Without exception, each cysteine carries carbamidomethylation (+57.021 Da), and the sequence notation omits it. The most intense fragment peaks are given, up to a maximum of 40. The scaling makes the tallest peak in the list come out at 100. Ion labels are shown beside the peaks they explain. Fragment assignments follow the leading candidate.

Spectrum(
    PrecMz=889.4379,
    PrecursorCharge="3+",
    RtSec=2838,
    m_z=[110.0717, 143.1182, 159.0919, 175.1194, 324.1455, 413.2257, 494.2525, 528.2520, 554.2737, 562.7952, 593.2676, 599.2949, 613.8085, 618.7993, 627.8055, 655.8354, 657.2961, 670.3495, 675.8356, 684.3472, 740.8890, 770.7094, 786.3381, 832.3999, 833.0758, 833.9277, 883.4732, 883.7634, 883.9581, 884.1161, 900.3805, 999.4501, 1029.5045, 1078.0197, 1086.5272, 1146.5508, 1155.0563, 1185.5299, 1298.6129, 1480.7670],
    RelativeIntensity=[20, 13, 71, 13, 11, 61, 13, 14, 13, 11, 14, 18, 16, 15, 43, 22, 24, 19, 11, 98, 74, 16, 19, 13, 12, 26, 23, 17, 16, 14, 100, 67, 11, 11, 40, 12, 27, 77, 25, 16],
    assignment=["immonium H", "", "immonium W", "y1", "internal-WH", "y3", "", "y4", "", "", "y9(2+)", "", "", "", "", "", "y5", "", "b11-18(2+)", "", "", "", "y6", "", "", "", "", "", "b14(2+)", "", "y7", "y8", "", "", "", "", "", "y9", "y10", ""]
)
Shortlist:
1. [Acetyl]-GIWHNNEKSFLIWVNEEDHTR [90%]
Formula: C120H172N34O36 | Matched intensity: 48% | Bonds covered: 9 of 20 | Source protein: Creatine kinase U-type, mitochondrial (CKMT1A, P12532) | Organism: Homo sapiens | Measured neutral mass: 2665.292 Da | Residues the ladder does not order: G1-L11, H19-T20

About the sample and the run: The sample originates from Homo sapiens. Protease used: trypsin. How were the ions fragmented? By HCD.